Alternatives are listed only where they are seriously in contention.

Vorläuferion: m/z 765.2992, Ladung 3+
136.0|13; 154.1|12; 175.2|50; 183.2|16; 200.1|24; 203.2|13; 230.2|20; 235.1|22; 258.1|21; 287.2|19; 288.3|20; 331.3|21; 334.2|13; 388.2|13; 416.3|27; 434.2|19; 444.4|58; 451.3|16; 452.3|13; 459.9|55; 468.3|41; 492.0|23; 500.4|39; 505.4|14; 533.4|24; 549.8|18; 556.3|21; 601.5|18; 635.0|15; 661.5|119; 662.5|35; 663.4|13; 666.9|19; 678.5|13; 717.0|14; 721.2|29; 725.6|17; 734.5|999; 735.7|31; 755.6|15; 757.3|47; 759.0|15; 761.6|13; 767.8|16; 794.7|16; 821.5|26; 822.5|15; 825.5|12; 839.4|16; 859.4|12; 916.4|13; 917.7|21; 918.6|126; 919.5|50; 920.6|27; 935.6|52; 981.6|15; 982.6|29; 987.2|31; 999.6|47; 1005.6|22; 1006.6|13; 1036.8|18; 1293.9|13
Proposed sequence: SM(+15.99)C(+57.02)GC(+57.02)SGTSDDDSPC(+57.02)PLYLR
Certainty: 90%
Alternatives: none close
PTMs: oxidation on M2, carbamidomethylation on C3, carbamidomethylation on C5 and carbamidomethylation on C15 | Theoretical neutral mass: 2292.8756 Da | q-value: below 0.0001 | Protein: Microneme protein MIC2 (MIC2, S8F9G8) | Protein's organism: Toxoplasma gondii | Residues the ladder does not order: S1-M2, C3-D12, P16-L19
Assigned peaks: 175.2 is y1 | 661.5 is y5 | 331.3 is y5^2 | 821.5 is y6 | 918.6 is y7 | 459.9 is y7^2 | 1005.6 is y8 | 235.1 is b2 | 662.5 is y5 isotope | 822.5 is y6 isotope | 919.5 is y7 isotope | 1006.6 is y8 isotope

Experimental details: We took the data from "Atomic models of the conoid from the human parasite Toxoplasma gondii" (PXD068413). Species of origin: Toxoplasma gondii. Digestion protease: trypsin. Instrument = Orbitrap Eclipse. Fragment m/z values are accurate only to about 0.5.